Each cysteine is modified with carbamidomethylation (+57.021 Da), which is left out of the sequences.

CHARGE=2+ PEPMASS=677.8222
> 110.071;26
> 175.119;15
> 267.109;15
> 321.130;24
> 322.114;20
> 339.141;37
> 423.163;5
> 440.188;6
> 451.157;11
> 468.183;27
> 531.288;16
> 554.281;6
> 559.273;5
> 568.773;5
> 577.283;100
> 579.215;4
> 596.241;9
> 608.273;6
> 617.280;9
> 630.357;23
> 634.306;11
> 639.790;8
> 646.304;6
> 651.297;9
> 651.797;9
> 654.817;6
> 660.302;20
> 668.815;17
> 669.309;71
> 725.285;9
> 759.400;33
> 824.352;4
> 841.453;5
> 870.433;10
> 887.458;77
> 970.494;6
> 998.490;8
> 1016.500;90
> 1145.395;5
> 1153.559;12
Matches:
- SNHEQEVNT[Formyl]LR 0.85
PTMs: formylation on T9; Molecular formula: C54H87N19O22; Explained intensity: 87%; Bond coverage: 8 of 10; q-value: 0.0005; Measured neutral mass: 1353.630 Da; Stretches of unproven order: N8-L10
Labelled peaks: 110.071: imm(H), 175.119: y1, 267.109: internal-HE, 321.130: b3-H2O, 322.114: b3-NH3, 339.141: b3, 440.188: a4, 451.157: b4-NH3, 468.183: b4, 531.288: y4, 568.773: y9-NH3++, 577.283: y9++, 579.215: b5-NH3, 596.241: b5, 630.357: y5, 634.306: y10++, 668.815: p-H2O++, 669.309: p-NH3++, 725.285: b6, 759.400: y6, 824.352: b7, 870.433: y7-NH3, 887.458: y7, 998.490: y8-H2O, 1016.500: y8, 1153.559: y9

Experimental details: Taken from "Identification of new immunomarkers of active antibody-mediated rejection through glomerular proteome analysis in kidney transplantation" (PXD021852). Sample source (organism): Homo sapiens. The sample: material: laser-microdissected glomeruli from FFPE kidney allograft biopsy. The protease here was trypsin. Measured on Orbitrap Fusion Lumos.